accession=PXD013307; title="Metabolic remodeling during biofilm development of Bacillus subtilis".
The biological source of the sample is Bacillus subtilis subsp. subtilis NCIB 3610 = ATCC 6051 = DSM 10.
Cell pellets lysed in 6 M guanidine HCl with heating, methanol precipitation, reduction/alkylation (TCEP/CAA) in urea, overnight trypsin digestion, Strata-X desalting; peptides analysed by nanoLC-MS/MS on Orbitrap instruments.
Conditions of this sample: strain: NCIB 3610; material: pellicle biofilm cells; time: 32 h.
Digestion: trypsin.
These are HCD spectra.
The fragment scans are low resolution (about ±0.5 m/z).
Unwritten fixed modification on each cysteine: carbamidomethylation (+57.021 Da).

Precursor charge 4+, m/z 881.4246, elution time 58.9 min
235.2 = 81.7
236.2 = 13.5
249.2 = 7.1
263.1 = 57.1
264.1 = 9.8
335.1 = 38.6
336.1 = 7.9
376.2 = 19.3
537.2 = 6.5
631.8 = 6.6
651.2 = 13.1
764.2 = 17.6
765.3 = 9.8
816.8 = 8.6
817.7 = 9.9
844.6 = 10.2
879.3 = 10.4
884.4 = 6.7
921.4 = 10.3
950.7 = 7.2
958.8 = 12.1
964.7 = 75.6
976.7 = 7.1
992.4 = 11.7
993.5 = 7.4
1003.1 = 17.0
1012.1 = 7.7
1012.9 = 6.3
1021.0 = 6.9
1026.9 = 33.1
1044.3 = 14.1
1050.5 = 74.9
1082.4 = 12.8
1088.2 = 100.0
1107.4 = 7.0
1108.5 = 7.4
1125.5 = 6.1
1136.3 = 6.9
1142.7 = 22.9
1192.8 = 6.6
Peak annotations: y(2) +CR 335.1, y(4) +SD 537.2, y(5) +N 651.2, y(6) +L 764.2, y(7) +D 879.3, y(8) +L 992.4, y(9) +D 1107.4, y(16)^2 976.7, y(17)^2 +A 1012.1, b(2) +VY 263.1, b(3) +L 376.2, b(20)^2 1108.5, b(23)^3 +SLD 844.6, a(2) 235.2, y(6) iso1 765.3, y(8) iso1 993.5
Call: VYLAADPDREGEAIAWHLAHSLDLDLNSDCR
Estimated confidence: fairly high, 90%
Close rivals: -
Mods: only the fixed ones; Formula: C152H232N44O51S; Calculated mass: 3521.6634 Da; Matched intensity: 39%; Protein match: DNA topoisomerase 1 (topA, P39814); Organism: Bacillus subtilis; Order not shown by the fragments: V1-Y2, A4-I14, W16-H20, S21-L22, S28-D29, C30-R31